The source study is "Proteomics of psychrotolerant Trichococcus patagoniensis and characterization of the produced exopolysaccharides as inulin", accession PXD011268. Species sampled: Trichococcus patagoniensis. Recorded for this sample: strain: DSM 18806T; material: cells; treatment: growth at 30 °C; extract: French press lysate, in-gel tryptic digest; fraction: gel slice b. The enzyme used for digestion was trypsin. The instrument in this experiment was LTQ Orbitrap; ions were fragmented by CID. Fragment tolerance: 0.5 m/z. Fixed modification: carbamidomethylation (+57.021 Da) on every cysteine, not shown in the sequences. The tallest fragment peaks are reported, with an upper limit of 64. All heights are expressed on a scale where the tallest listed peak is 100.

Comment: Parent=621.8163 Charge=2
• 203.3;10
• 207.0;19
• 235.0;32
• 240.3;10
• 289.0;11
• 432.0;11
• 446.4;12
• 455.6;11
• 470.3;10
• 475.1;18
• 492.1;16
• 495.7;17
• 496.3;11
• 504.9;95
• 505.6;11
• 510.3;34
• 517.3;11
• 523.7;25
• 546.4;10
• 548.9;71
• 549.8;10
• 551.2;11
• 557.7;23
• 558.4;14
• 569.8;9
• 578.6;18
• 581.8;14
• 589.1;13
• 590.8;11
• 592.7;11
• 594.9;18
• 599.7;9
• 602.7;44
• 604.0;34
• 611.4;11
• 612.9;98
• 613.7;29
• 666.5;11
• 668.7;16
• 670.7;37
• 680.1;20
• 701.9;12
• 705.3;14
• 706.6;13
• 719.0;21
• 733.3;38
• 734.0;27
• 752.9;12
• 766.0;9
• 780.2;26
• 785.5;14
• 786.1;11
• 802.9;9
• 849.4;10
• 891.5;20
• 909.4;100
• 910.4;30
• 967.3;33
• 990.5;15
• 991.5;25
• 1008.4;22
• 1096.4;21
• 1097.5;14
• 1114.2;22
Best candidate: SFVENRPHEK
Posterior probability: 99%
PTMs: none
Elemental formula: C54H83N17O17
Calculated mass: 1241.6153 Da
Precursor mass error: +2.2 ppm
Intensity explained: 47%
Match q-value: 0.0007
Protein match: Glucose-1-phosphate adenylyltransferase (C8U37_105120, A0A2T5IN24)
Neutral mass: 1241.618 Da
Fragment matches: 510.3 -> y4, 780.2 -> y6, 909.4 -> y7, 1008.4 -> y8, 504.9 -> y8++, 235.0 -> b2, 733.3 -> b6, 967.3 -> b8, 1096.4 -> b9, 548.9 -> b9++, 492.1 -> y4-H2O, 207.0 -> a2, 705.3 -> a6, 612.9 -> p-H2O++, 910.4 -> y7 M+1, 1097.5 -> b9 M+1